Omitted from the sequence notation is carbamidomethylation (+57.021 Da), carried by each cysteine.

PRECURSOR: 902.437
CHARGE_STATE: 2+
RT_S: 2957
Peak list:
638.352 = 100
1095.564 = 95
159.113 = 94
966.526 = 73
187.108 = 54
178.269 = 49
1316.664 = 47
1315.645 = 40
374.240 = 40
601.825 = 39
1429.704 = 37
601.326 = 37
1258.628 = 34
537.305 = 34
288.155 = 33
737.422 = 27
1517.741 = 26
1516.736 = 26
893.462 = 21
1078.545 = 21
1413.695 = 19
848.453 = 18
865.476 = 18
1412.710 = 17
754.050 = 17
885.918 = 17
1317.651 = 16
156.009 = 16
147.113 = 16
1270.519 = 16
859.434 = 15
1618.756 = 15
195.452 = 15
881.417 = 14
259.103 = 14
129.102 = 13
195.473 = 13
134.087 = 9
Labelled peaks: {"147.113": "y1 +K", "374.240": "y3 +NL", "537.305": "y4 +Y", "638.352": "y5 +T", "737.422": "y6 +V", "865.476": "y7 +Q", "966.526": "y8 +T", "1095.564": "y9 +E", "1258.628": "y10 +Y", "1315.645": "y11 +G", "1429.704": "y12 +N", "1516.736": "y13 +S", "187.108": "b2 +SV", "288.155": "b3 +T", "129.102": "y1-18", "848.453": "y7-17", "1078.545": "y9-17", "159.113": "a2", "259.103": "internal-SNG", "1517.741": "y13 isotope"}
Putative IDs:
1. SVTSNGYETQVTYNLK, probability 0.99
Modifications: none | Elemental formula: C78H122N20O29 | Monoisotopic mass: 1802.8687 Da | Backbone bonds with an ion: 13 of 15 | Protein: Disintegrin and metalloproteinase domain-containing protein 2 (Adam2, Q60718) | Residues: 41-56 | Species: Mus musculus | Measured neutral mass: 1802.859 Da

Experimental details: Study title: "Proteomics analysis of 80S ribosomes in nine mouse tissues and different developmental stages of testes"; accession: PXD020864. The sample is from Mus musculus. Recorded for this sample: material: testis; time: adult; extract: 80S ribosome (monosome) proteins. Proteins were proteolysed with trypsin. The mass spectrometer used was Orbitrap Fusion Lumos, with HCD as the fragmentation method.